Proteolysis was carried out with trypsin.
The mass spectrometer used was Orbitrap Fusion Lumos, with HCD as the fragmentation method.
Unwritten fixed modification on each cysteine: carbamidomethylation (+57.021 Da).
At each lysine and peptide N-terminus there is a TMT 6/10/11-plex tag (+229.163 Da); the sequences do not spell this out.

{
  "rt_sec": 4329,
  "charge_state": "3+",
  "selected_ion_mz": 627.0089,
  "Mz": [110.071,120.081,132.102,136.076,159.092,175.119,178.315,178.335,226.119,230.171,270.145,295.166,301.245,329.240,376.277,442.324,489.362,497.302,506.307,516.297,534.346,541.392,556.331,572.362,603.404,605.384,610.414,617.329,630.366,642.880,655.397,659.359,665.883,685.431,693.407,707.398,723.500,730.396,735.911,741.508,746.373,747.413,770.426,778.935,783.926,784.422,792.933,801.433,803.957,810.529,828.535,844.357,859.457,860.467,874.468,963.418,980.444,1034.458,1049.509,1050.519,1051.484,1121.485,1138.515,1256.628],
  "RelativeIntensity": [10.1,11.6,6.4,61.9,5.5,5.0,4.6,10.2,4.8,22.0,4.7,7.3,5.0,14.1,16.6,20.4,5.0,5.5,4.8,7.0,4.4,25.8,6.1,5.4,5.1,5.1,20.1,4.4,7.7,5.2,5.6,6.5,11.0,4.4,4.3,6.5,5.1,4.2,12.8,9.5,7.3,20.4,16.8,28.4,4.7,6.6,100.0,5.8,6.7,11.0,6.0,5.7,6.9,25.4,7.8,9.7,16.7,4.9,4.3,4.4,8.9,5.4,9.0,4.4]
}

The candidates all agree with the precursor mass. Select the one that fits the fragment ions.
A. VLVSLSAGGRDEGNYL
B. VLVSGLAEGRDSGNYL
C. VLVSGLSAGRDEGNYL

Candidate A: VLVSLSAGGRDEGNYL.

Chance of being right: 0.99
Peak annotations:
m/z 132.102: y1
m/z 136.076: immonium Y
m/z 230.171: intact tag
m/z 295.166: y2
m/z 301.245: a1
m/z 329.240: b1
m/z 442.324: b2
m/z 541.392: b3
m/z 610.414: b4-H2O
m/z 642.880: b11^2+
m/z 707.398: b12^2+
m/z 723.500: b5-H2O
m/z 735.911: b13^2+
m/z 741.508: b5
m/z 783.926: b14-H2O^2+
m/z 784.422: b14-NH3^2+
m/z 792.933: b14^2+
m/z 810.529: b6-H2O
m/z 828.535: b6
m/z 874.468: b15^2+
m/z 963.418: y9-NH3
m/z 980.444: y9
m/z 1034.458: y10-NH3
m/z 1051.484: y10
m/z 1121.485: y11-NH3
m/z 1138.515: y11